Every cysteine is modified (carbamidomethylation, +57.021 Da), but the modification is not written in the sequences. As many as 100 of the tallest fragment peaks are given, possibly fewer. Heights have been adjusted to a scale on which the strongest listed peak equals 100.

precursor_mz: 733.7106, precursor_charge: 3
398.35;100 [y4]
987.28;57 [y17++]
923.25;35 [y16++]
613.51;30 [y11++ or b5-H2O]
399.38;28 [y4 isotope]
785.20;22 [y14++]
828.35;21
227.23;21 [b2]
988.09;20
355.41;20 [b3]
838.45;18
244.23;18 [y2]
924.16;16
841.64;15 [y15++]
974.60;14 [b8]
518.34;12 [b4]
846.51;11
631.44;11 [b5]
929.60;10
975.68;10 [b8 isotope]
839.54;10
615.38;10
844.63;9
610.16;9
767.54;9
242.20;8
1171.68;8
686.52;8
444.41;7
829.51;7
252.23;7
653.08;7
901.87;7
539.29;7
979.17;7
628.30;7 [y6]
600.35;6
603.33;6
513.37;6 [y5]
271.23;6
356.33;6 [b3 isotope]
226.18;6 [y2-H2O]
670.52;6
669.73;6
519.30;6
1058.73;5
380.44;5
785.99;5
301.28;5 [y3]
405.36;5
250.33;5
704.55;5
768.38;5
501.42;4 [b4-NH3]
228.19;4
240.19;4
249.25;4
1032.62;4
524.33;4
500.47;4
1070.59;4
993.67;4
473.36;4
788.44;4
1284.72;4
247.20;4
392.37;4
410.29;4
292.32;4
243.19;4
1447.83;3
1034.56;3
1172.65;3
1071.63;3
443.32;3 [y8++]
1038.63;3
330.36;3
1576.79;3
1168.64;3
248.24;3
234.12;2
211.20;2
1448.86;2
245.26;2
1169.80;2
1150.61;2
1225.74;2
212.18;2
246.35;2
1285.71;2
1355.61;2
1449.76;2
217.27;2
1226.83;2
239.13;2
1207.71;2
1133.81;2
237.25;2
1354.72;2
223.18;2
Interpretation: IIQYLTELPENKEDDPGPK
Probability: 99%
Could also be: none found
Molecular formula: C98H155N23O34
Monoisotopic mass: 2198.1107 Da
Intensity explained: 51%
Backbone bonds with an ion: 11 of 18
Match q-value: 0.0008
Source protein: HEAT repeat-containing protein 1 (HEATR1, A0A8V0Y8Z0)
Residues: 1556-1574
Species: Gallus gallus
Precursor neutral mass: 2198.110 Da

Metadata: Taxon: Gallus gallus. The study uses SILAC-based quantitative proteomics to characterise the protein composition of the mitotic chromosome scaffold in chicken cells. Heavy-labelled (Arg10/Lys8) and light samples are mixed and measured together, so each run holds several conditions. Protease for the digest: trypsin. These spectra were measured on LTQ Orbitrap Velos. Expect fragment mass errors of up to 0.5 m/z.